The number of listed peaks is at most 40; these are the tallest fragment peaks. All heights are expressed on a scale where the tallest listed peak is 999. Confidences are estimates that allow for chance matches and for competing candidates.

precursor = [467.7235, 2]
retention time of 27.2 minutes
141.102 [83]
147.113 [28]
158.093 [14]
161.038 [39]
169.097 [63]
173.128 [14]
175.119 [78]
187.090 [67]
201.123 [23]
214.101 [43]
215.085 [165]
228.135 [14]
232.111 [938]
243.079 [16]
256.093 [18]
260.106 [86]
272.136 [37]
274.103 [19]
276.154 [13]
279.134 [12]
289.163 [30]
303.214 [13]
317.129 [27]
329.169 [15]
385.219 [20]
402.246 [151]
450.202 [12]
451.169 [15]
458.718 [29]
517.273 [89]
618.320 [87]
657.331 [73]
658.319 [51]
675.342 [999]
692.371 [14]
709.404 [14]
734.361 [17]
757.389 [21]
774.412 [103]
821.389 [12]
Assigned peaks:
m/z 175.119: y1 +R
m/z 289.163: y2 +N
m/z 402.246: y3 +L
m/z 517.273: y4 +D
m/z 618.320: y5 +T
m/z 675.342: y6 +G
m/z 774.412: y7 +V
m/z 260.106: b2 +C(+57.02)V
m/z 317.129: b3 +G
m/z 158.093: y1-NH3
m/z 272.136: y2-NH3
m/z 385.219: y3-NH3
m/z 657.331: y6-H2O
m/z 658.319: y6-NH3
m/z 329.169: y6-H2O^2
m/z 757.389: y7-NH3
m/z 232.111: a2
m/z 458.718: precursor-H2O^2
m/z 228.135: int LN
m/z 256.093: int GTD-H2O
m/z 274.103: int GTD
Proposed sequence: C(+57.02)VGTDLNR
Estimated confidence: 99%
Elemental formula: C36H63N13O14S
Monoisotopic mass: 933.4338 Da
Mass error: -1.5 ppm
Cleavages seen: 7 of 7
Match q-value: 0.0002
Observed mass: 933.432 Da
Order not fixed by the main ion series: none

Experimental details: The sample was taken from Mus musculus. Conditions of this sample: genotype: wild type; material: platelet releasate; treatment: thrombin 0.5 U/ml; time: 5 min; sex: male. Proteins were digested with trypsin. Instrument: Q Exactive HF (fragmentation by HCD).